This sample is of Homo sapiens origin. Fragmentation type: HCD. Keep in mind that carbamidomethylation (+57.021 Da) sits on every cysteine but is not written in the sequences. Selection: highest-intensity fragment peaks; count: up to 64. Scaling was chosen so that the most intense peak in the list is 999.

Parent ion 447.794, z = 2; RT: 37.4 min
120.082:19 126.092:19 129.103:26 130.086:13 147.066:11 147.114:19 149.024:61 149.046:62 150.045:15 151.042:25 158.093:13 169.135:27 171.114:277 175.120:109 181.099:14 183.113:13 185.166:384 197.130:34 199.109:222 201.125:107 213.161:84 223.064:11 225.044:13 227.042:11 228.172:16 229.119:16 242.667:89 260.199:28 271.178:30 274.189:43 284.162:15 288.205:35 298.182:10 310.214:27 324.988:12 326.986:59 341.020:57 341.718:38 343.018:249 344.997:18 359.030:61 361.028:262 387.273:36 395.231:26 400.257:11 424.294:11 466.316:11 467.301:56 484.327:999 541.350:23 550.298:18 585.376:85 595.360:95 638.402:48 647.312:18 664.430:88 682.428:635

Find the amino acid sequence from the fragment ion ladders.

The precursor m/z of 447.794 at charge 2+ translates to a neutral mass of 893.573 Da.

Beginning at water plus a proton (19.018), read the y ions from the C-terminus:
y1 175.120: +156.102 = R
y2 288.205: +113.085 = L/I
y3 387.273: +99.068 = V
y4 484.327: +97.054 = P
y5 585.376: +101.049 = T
y6 682.428: +97.052 = P
Step from the final y ion to the whole peptide (MH+): 212.15 = a mass that would fit L/I + V

Series: b; read from: N-terminus; start: a proton (1.007):
b2 213.161: +212.154 = a mass that would fit L/I + V
b3 310.214: +97.053 = P

These singly charged ions give only part of the sequence: (212.154 Da)PTPVLR. I and L are not distinguished.

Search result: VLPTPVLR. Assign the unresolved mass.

212.154: VL, 212.152 by calculation
Peptide mass: 893.570 Da (calculated).

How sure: 99%
Matched peaks: 175.120 is y1+ +R, 288.205 is y2+ +L, 387.273 is y3+ +V, 484.327 is y4+ +P, 242.667 is y4++, 585.376 is y5+ +T, 682.428 is y6+ +P, 341.718 is y6++, 213.161 is b2+ +VL, 310.214 is b3+ +P, 158.093 is y1-NH3+, 271.178 is y2-NH3+, 466.316 is y4-H2O+, 467.301 is y4-NH3+, 185.166 is a2+, 169.135 is internal PV-CO, 171.114 is internal PT-CO, 181.099 is internal PT-H2O, 197.130 is internal PV, 199.109 is internal PT, 395.231 is internal PTPV